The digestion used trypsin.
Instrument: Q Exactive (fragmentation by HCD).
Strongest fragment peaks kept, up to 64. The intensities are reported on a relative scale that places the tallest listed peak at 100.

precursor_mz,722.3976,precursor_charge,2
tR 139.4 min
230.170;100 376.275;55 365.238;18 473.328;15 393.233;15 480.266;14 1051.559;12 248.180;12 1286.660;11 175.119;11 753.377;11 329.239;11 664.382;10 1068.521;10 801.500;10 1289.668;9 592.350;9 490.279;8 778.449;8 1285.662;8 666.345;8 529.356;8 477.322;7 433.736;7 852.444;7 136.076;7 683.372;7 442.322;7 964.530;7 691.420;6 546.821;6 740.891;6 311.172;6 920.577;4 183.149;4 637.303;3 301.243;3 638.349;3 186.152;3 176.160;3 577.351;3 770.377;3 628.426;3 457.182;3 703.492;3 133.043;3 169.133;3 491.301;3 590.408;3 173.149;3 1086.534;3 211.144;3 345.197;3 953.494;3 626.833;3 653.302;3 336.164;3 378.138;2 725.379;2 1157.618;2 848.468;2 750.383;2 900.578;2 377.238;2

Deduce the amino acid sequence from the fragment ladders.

Precursor m/z = 722.3976, charge = 2+, neutral mass = 1442.781 Da.

y ions, from the C-terminus, starting at water plus a proton (19.018):
y1 376.275: +357.257 = K(+229.16)
y2 491.301: +115.026 = D
y3 592.350: +101.049 = T
y4 691.420: +99.070 = V
y5 778.449: +87.029 = S
y6 964.530: +186.081 = W
y7 1051.559: +87.029 = S
Going from the last y ion to the whole peptide (MH+): 392.23 = Y with the terminal +229.16

We read the b series from the N-terminus, starting from a proton (1.007):
b1 393.233: +392.226 = Y with the terminal +229.16
b2 480.266: +87.033 = S
b3 666.345: +186.079 = W
b4 753.377: +87.032 = S
b5 852.444: +99.067 = V
b6 953.494: +101.050 = T
b7 1068.521: +115.027 = D
Spacing between the final b ion and MH+ minus water: 357.26 = K(+229.16)

The peptide assignment is (tmt)-YSWSVTDK(tmt), for which the calculated mass is 1442.781 Da.

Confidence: very high, 99%
Marked peaks:
m/z 376.275: y_1
m/z 491.301: y_2
m/z 592.350: y_3
m/z 691.420: y_4
m/z 778.449: y_5
m/z 964.530: y_6
m/z 1051.559: y_7
m/z 393.233: b_1
m/z 480.266: b_2
m/z 666.345: b_3
m/z 753.377: b_4
m/z 852.444: b_5
m/z 953.494: b_6
m/z 1068.521: b_7
m/z 365.238: a_1
m/z 638.349: a_3
m/z 725.379: a_4
m/z 136.076: imm Y
m/z 230.170: tag ion